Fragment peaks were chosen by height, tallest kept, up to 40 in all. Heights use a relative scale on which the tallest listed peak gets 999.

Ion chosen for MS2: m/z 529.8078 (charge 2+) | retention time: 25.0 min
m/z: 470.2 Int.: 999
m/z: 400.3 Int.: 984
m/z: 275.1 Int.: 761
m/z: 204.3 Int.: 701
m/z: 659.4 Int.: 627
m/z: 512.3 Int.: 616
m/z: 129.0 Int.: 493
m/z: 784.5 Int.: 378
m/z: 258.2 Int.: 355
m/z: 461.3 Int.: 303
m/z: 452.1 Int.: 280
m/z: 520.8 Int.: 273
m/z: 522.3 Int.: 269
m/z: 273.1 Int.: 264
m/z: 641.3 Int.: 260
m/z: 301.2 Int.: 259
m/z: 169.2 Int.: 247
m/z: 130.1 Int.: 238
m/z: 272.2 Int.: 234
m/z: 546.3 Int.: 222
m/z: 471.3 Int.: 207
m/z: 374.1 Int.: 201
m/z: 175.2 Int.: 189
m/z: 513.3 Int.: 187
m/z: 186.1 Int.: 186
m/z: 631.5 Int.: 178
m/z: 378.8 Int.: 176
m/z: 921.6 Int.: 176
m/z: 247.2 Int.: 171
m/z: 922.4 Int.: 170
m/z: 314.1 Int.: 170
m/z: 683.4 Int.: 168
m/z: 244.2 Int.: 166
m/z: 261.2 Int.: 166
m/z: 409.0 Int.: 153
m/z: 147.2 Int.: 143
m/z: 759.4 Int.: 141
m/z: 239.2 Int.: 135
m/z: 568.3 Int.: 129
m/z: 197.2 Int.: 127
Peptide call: HHTLGLPVGK, 99%
Modifications: none; Elemental formula: C48H79N15O12; Calculated monoisotopic mass: 1057.6033 Da; Error: -2.1 ppm; Matched intensity: 50%; Bonds covered: 8 of 9; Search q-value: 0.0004; Protein: NADH-cytochrome b5 reductase 1 (CYB5R1, Q9UHQ9); Residues: 72-81; Termini: one end was not made by the enzyme
Ion assignments:
129.0,y1-H2O
147.2,y1
186.1,y2-H2O
204.3,y2
247.2,a2
275.1,b2
378.8,b7++
400.3,y4
461.3,y9++ or a4
520.8,precursor-H2O++
546.3,b5
641.3,b6-H2O
659.4,b6
683.4,y7
784.5,y8
921.6,y9

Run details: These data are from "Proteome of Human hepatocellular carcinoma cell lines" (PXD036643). The biological source of the sample is Homo sapiens. The digestion used trypsin. MS instrument: Q Exactive HF | fragmentation: HCD. Low-resolution MS/MS; allow 0.5 m/z on fragment masses.